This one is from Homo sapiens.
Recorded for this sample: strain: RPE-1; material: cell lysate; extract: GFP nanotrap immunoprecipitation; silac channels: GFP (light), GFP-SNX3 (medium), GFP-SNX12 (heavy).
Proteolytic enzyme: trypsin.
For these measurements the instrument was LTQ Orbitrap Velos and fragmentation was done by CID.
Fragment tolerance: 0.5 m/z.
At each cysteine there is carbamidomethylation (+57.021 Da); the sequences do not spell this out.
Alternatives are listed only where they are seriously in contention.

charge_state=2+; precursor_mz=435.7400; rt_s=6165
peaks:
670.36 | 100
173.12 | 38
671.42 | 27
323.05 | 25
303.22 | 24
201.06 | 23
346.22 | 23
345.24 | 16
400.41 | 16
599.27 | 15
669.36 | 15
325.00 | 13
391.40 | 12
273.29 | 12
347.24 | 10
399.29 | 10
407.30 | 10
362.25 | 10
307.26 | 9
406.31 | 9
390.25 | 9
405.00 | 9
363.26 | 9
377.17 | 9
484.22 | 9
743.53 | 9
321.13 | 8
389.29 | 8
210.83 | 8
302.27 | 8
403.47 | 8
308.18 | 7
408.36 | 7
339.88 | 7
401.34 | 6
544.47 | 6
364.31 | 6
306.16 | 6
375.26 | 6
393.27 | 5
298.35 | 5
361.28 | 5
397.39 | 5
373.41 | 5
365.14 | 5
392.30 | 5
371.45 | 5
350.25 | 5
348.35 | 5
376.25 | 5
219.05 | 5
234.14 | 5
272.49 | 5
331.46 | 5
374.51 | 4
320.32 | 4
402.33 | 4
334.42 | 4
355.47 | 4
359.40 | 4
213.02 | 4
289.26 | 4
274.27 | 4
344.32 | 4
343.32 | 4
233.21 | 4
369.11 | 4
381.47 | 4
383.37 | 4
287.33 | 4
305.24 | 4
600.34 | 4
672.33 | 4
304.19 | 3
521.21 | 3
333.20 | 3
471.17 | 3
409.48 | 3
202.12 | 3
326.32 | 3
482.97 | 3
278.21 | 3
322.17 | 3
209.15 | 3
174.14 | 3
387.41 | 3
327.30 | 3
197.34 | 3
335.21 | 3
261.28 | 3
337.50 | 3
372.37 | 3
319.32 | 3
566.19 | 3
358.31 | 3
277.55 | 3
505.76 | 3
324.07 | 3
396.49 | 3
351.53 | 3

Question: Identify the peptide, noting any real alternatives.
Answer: SIADWLR(+10.01)
Conf.: 95%

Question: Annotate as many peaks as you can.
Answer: y5+ at 670.36, a2+ at 173.12, y5+ iso1 at 671.42, b2+ at 201.06, y4+ at 599.27, y3+ at 484.22, b4-H2O+ at 369.11, y4+ iso1 at 600.34

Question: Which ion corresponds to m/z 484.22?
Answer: Peak m/z 484.22 -> y3+: the last 3 residues (WLR), charge 1+.

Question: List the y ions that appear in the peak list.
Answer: y3, y4 and y5.

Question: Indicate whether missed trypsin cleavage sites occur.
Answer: No site was missed.

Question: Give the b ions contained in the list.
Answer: b2.